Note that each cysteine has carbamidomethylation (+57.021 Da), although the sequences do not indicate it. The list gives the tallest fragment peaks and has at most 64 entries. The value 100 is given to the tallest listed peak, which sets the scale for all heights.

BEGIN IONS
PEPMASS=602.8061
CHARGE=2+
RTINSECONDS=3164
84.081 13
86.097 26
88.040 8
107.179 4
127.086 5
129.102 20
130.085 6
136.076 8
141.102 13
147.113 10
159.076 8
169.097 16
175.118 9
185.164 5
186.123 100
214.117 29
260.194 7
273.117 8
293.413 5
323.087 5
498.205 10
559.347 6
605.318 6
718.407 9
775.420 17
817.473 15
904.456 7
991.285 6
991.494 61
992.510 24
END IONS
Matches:
  NVSESEEGILK (99%)
Matched intensity: 65%; Protein's organism: Bacillus atrophaeus; Neutral mass: 1203.598 Da; Order not shown by the fragments: N1-V2, S5-E6, E7-I9
Matched peaks: {"y1+": 147.113, "y2+": 260.194, "y5+": 559.347, "y7+": 775.420, "y8+": 904.456, "y9+": 991.494, "b2+": 214.117, "y1-H2O+": 129.102, "y1-NH3+": 130.085, "a2+": 186.123, "imm. K-NH3": 84.081, "imm. L/I": 86.097}

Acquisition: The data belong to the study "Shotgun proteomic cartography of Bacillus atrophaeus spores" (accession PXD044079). Organism of origin: Bacillus atrophaeus ATCC 9372. Experimental condition: strain: ATCC 9372; material: spores; extract: SDS-PAGE single band, trypsin digest. The proteins had been digested by trypsin. Recorded on Q Exactive HF.